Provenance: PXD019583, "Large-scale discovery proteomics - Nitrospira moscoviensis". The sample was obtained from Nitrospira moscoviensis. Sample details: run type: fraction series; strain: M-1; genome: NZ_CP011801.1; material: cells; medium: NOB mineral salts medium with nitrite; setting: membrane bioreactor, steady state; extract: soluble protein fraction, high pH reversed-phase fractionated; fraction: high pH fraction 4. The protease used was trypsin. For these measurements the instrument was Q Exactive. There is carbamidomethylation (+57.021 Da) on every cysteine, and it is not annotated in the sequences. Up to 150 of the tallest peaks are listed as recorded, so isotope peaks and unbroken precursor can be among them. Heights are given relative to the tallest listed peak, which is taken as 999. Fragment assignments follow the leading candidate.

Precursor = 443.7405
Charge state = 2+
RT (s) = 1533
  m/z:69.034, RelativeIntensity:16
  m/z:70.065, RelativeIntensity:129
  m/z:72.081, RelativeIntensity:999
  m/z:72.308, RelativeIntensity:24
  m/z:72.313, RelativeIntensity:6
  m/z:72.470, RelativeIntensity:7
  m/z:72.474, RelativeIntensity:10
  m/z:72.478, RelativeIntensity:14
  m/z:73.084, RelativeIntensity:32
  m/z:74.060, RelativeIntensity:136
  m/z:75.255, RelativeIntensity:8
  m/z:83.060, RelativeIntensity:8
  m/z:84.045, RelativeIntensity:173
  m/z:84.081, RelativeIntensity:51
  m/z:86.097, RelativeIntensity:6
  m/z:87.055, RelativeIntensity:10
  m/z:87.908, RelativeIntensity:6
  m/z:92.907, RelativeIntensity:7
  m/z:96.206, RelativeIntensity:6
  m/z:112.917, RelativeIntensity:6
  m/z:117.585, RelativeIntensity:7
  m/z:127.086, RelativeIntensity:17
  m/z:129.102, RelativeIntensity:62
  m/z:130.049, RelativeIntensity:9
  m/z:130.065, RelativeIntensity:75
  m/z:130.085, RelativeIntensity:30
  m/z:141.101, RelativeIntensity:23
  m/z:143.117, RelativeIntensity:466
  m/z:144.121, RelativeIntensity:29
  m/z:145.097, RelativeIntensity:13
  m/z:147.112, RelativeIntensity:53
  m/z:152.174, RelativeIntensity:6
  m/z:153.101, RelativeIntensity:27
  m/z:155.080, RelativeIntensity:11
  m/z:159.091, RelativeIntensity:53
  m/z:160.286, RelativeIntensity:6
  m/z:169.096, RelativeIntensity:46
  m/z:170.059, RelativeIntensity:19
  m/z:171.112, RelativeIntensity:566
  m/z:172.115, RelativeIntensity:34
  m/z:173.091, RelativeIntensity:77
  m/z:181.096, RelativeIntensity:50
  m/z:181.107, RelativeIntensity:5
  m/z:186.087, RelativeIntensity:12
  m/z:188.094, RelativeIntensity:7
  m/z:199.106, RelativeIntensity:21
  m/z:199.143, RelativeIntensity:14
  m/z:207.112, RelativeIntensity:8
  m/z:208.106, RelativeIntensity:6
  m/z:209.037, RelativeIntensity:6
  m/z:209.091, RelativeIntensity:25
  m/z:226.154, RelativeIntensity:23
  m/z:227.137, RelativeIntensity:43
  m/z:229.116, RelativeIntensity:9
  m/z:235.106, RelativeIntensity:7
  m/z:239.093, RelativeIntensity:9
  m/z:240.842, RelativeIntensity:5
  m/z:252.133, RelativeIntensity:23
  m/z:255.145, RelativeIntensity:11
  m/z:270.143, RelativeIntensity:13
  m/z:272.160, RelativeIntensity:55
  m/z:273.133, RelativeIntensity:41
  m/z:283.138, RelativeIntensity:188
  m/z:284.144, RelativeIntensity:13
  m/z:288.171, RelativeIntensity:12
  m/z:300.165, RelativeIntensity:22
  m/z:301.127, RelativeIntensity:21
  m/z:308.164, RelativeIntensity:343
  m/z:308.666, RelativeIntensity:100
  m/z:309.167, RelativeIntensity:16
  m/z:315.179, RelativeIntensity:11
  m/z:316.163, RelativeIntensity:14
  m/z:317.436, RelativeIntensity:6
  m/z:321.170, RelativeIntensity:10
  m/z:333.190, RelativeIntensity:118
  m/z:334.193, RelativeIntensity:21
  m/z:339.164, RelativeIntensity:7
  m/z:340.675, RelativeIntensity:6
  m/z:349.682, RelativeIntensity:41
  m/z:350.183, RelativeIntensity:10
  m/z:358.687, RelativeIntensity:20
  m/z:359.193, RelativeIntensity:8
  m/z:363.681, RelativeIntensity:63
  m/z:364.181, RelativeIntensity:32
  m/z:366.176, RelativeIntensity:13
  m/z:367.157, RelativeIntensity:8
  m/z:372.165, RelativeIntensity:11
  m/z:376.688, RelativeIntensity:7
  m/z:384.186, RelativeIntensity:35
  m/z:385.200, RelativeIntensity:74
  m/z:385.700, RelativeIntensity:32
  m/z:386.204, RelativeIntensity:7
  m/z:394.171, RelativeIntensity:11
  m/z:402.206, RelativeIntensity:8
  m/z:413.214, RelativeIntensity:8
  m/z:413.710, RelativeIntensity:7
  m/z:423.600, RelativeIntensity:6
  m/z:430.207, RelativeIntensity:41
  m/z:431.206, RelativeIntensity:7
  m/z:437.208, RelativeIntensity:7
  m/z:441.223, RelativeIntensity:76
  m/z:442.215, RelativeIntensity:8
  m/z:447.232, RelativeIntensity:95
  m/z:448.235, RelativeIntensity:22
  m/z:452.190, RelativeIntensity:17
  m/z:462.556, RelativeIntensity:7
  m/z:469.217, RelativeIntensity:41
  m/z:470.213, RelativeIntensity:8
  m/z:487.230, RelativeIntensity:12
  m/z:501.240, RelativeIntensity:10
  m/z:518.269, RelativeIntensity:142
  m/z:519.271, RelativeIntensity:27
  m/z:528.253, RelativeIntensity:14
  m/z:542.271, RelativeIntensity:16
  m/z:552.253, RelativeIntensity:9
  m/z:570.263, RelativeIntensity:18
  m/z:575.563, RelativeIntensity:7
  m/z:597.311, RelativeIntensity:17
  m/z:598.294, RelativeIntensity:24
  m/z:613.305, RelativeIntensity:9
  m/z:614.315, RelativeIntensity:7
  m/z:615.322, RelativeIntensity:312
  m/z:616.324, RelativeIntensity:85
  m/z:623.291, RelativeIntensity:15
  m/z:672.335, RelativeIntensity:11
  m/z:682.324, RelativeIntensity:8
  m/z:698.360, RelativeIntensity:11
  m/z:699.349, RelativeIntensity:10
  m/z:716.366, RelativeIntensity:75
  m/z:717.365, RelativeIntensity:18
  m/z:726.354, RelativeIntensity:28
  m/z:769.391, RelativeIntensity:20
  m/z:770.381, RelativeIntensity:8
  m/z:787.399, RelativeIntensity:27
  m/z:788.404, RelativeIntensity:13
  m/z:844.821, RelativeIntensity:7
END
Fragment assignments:
147.112: y1
333.190: y2
447.232: y3
518.269: y4
615.322: y5
308.164: y5(2+)
716.366: y6
358.687: y6(2+)
787.399: y7
171.112: b2
272.160: b3
129.102: y1-H2O
130.085: y1-NH3
315.179: y2-H2O
316.163: y2-NH3
430.207: y3-NH3
501.240: y4-NH3
598.294: y5-NH3
698.360: y6-H2O
349.682: y6-H2O(2+)
769.391: y7-H2O
770.381: y7-NH3
385.200: y7-H2O(2+)
153.101: b2-H2O
143.117: a2
141.101: int. PA-CO
145.097: int. AT-CO
155.080: int. AT-H2O
169.096: int. PA
173.091: int. AT
181.096: int. TP-H2O
186.087: int. AN
199.106: int. TP
252.133: int. ATP-H2O
270.143: int. ATP
273.133: int. NW-CO
283.138: int. PAN
301.127: int. NW
372.165: int. ANW
384.186: int. TPAN
469.217: int. PANW
70.065: P immonium
72.081: V immonium
74.060: T immonium
84.081: K-NH3 immonium
87.055: N immonium
159.091: W immonium
144.121: a2 isotope
172.115: b2 isotope
284.144: int. PAN isotope
308.666: y5(2+) isotope
309.167: y5(2+) 2nd isotope
334.193: y2 isotope
350.183: y6-H2O(2+) isotope
385.700: y7-H2O(2+) isotope
386.204: y7-H2O(2+) 2nd isotope
448.235: y3 isotope
519.271: y4 isotope
616.324: y5 isotope
717.365: y6 isotope
788.404: y7 isotope
What it could be:
#1 VATPANWK (99%)
PTMs: none; Chemical formula: C41H63N11O11; Error: -5.0 ppm; Backbone bonds with an ion: 7 of 7; Protein match: Peroxiredoxin (bcp3, A0A0K2GCR5); Protein positions: 165-172; Order taken from the database: none